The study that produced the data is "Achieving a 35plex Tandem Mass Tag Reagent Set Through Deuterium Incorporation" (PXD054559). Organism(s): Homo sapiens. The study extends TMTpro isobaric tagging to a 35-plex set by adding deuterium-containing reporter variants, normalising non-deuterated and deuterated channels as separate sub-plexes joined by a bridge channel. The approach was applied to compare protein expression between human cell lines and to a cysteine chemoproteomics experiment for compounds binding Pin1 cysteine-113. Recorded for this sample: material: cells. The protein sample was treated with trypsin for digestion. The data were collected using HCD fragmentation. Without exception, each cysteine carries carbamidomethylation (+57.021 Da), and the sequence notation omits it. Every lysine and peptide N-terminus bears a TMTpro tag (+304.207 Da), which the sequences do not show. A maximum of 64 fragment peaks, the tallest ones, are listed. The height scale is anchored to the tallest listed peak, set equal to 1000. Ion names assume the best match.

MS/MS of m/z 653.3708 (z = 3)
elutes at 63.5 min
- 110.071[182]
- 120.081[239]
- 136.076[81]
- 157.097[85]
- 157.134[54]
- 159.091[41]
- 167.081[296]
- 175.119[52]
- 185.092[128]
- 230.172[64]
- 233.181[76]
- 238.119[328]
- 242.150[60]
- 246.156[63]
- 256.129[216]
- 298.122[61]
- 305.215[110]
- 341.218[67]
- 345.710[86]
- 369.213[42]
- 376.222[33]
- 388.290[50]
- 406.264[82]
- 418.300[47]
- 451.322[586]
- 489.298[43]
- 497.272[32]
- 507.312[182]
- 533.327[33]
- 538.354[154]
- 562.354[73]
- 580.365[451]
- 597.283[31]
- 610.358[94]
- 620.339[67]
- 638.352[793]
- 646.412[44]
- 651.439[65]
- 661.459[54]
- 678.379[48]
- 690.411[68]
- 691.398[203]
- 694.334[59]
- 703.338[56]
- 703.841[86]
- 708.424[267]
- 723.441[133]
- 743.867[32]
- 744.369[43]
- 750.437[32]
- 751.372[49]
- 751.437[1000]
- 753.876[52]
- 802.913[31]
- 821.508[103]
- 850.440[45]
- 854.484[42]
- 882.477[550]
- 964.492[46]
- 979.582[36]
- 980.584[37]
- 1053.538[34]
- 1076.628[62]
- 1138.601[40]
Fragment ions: 451.322 is y1 +K; 580.365 is y2 +E; 708.424 is y3 +Q; 821.508 is y4 +L; 979.582 is y6 +SA; 1076.628 is y7 +P; 406.264 is b1 +T; 507.312 is b2 +T; 638.352 is b3 +M; 751.437 is b4 +I; 882.477 is b5 +M; 562.354 is y2-H2O; 690.411 is y3-H2O; 691.398 is y3-NH3; 345.710 is y3-H2O++; 489.298 is b2-H2O; 620.339 is b3-H2O; 610.358 is a3; 723.441 is a4; 854.484 is a5; 157.097 is int. PS-CO; 167.081 is int. PS-H2O; 185.092 is int. PS; 238.119 is int. PSA-H2O; 242.150 is int. LQ; 256.129 is int. PSA; 369.213 is int. PSAL; 497.272 is int. PSALQ; 305.215 is tag ion; 980.584 is y6 isotope
Putative peptide: TTMIMPSALQEK
Estimated confidence: 99%
Not ruled out: none found
Mods: only the fixed ones
Molecular formula: C73[13C]14H150N16[15N]4O25S2
Monoisotopic mass: 1957.0874 Da
Precursor mass error: +1.6 ppm
Backbone bonds with an ion: 10 of 11
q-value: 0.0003
Protein: Rho GTPase-activating protein 29 (ARHGAP29, Q52LW3)
Location: 1094-1105
Measured neutral mass: 1957.091 Da